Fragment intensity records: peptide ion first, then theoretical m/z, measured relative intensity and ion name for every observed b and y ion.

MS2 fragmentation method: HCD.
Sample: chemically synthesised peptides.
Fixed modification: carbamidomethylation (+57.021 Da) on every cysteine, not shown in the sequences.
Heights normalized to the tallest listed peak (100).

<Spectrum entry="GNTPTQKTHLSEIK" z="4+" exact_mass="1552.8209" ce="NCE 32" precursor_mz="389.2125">
<mz>147.11 260.20 476.27 427.91 592.84 589.36 172.07 827.46 726.41 363.71 414.23 389.24 478.28 641.36 955.56 542.31 395.56 295.18 273.12</mz>
<ab>100 89 62 36 33 30 27 22 20 14 14 13 13 11 10 7 6 5 4</ab>
<assignment>"y1" "y2" "y4" "y11^3" "y10^2" "y5" "b2" "y7" "y6" "y6^2" "y7^2" "y3" "y8^2" "y11^2" "y8" "y9^2" "y10^3" "y5^2" "b3"</assignment>
</Spectrum>

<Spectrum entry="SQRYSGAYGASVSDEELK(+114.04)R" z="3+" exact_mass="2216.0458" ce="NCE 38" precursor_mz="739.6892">
<mz>990.49 750.35 788.43 903.45 970.44 175.12 659.38 1176.59 530.34 913.42 1128.51 417.26 1089.55 1041.47 216.10 679.32 372.20 485.72 457.21 535.26 1001.48 1304.64 340.16</mz>
<ab>100 49 36 31 29 23 23 19 18 17 15 14 13 12 9 9 7 6 4 4 4 4 2</ab>
<assignment>"y7" "b7" "y5" "y6" "b9" "y1" "y4" "y9" "y3" "b8" "b11" "y2" "y8" "b10" "b2" "b6" "b3" "b9^2" "b8^2" "b4" "y17^2" "y11" "b6^2"</assignment>
</Spectrum>

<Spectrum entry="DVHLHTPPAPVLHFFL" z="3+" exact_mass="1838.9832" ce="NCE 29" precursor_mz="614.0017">
<mz>569.33 872.50 703.35 436.76 484.75 132.10 1040.59 279.17 352.16 602.30 449.23 465.25 968.49 400.71 563.30 676.38 582.81 426.24 707.88 1137.65 943.54 639.35 215.10 520.80 813.45 301.66 775.45 533.28 1277.70 800.40</mz>
<ab>100 68 63 50 49 29 28 26 26 25 23 23 21 18 18 16 15 14 14 13 12 11 8 8 8 7 7 6 4 3</ab>
<assignment>"y10^2" "y7" "b6" "y7^2" "b9^2" "y1" "y9" "y2" "b3" "b5" "b8^2" "b4" "b9" "b7^2" "y4" "y5" "b11^2" "y3" "b13^2" "y10" "y8" "b12^2" "b2" "y9^2" "y14^2" "b5^2" "y6" "b10^2" "b12" "b7"</assignment>
</Spectrum>

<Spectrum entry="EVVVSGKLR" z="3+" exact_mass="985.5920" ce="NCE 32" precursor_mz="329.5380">
<mz>560.35 175.12 280.68 473.32 659.42 288.20 330.21 237.16 416.30 208.65 229.12 379.75</mz>
<ab>100 42 33 29 18 15 9 8 7 2 2 1</ab>
<assignment>"y5" "y1" "y5^2" "y4" "y6" "y2" "y6^2" "y4^2" "y3" "y3^2" "b2" "y7^2"</assignment>
</Spectrum>